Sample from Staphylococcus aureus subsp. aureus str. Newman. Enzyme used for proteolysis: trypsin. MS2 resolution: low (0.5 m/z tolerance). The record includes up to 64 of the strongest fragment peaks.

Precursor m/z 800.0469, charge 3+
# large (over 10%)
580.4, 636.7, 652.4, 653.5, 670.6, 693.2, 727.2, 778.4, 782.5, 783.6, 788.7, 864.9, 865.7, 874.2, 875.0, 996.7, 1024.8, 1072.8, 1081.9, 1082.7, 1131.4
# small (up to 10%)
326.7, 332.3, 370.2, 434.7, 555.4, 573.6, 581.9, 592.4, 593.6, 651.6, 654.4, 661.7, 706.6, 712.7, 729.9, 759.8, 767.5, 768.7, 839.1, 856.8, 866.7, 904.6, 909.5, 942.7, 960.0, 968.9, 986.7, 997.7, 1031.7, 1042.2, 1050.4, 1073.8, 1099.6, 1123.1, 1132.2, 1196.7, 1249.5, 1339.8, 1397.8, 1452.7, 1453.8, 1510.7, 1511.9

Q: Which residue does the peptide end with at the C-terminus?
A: Arginine (R).

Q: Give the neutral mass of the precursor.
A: 2397.119 Da, obtained as 3 × (m/z − 1.00728).

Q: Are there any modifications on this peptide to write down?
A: Yes, the peptide carries a heavy SILAC label on R22.

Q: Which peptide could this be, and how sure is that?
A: HVLIEMHGNNGSIDNDPPAAMR[Label:13C(6)15N(4)]
P(correct): 99%
Could also be: nothing close

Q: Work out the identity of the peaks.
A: 652.4 -> y6 | 326.7 -> y6²⁺ | 767.5 -> y7 | 1196.7 -> y11 | 1024.8 -> y19²⁺ | 1081.9 -> y20²⁺ | 1131.4 -> y21²⁺ | 592.4 -> b5 | 1031.7 -> b9 | 874.2 -> b16²⁺ | 1042.2 -> b20²⁺ | 370.2 -> y3-NH3 | 332.3 -> b3-H2O | 864.9 -> b16-H2O²⁺ | 636.7 -> b12-NH3²⁺ or b12-H2O²⁺ | 693.2 -> b13-H2O²⁺ or b13-NH3²⁺ | 653.5 -> y6 13C

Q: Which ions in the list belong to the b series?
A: b5, b9, b16 and b20.

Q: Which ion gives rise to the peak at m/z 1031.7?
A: You are looking at b9 at m/z 1031.7, which corresponds to the first 9 residues (HVLIEMHGN), charge 1+.